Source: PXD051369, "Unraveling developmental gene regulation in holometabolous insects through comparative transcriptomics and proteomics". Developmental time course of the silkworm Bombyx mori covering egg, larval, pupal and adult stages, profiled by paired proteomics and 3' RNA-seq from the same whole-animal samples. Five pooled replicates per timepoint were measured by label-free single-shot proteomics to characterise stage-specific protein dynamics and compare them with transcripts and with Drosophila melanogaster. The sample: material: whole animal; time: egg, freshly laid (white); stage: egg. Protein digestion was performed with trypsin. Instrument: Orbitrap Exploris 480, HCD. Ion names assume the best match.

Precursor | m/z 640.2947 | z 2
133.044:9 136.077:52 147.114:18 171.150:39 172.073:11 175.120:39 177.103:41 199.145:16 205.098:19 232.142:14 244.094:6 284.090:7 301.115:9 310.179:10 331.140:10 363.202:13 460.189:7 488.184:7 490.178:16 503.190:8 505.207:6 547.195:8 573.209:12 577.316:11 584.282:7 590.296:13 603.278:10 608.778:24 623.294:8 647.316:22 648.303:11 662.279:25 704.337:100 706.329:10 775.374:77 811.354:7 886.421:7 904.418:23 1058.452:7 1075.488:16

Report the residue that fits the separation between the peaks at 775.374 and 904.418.
Here the gap is 129.044, a match for glutamate (E) with its residue mass of 129.043.

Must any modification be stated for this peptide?
Modifications to report: none.

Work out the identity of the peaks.
175.120 -> y1 +R, 590.296 -> y6, 647.316 -> y7 +G, 704.337 -> y8 +G, 775.374 -> y9 +A, 904.418 -> y10 +E, 1075.488 -> y12 +GN, 205.098 -> b2 +GF, 505.207 -> b5 +GNE, 1058.452 -> y12-NH3, 488.184 -> b5-NH3, 177.103 -> a2, 172.073 -> int GN, 244.094 -> int NE, 301.115 -> int GNE

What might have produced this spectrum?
{"GFGNEAGGGSAAER": "90%"}

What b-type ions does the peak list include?
b2 and b5.

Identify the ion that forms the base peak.
The identity of the m/z 704.337 peak is y8: the last 8 residues (GGGSAAER), charge 1+.